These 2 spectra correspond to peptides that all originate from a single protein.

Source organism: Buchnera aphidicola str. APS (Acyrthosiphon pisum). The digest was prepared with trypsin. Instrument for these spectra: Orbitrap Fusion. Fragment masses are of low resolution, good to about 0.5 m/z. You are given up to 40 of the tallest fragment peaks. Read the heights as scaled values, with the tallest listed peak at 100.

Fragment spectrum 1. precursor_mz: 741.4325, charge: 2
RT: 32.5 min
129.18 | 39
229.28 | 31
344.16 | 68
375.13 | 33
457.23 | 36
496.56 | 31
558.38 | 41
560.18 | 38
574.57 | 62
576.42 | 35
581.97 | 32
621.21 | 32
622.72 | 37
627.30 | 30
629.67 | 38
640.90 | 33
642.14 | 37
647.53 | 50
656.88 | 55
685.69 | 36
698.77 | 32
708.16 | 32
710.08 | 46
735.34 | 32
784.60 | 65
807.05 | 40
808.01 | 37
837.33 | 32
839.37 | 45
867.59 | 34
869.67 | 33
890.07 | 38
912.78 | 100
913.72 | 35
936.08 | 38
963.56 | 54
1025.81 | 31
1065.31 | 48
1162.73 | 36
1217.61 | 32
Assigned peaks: b3+ 344.16 | y7+ 784.60 | y5+ 558.38 | b4+ 457.23 | b2+ 229.28 | y9+ 1025.81 | y11++ 627.30
Rank 1: IDDLIKPEILGQK
Assignment confidence: 0.99

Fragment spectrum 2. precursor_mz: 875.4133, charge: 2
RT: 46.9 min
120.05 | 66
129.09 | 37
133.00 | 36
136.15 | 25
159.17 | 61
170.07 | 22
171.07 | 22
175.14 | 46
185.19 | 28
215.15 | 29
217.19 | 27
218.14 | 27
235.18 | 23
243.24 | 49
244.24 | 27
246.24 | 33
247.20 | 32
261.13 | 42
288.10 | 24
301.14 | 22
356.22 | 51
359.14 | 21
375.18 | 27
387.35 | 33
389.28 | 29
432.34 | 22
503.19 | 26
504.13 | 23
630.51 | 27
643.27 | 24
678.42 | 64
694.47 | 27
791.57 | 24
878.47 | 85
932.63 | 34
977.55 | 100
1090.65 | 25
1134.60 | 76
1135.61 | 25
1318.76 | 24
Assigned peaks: y9+ 977.55 | y8+ 878.47 | y6+ 678.42 | imm. W 159.17 | y1+ 175.14 | b2+ 246.24 | y3+ 389.28 | a2+ 218.14 | y10+ 1090.65 | y12+ 1318.76 | y7+ 791.57 | b5-NH3+ 643.27 | b3+ 432.34
Rank 1: NMWNNIVSISSDVDR
Assignment confidence: 0.99

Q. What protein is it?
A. Metalloprotease PmbA homolog (pmbA, P57191).

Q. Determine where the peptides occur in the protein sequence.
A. IDDLIKPEILGQK (209-221), NMWNNIVSISSDVDR (413-427).

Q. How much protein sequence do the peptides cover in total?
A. The protein has 446 residues and they cover 28 of them (6%).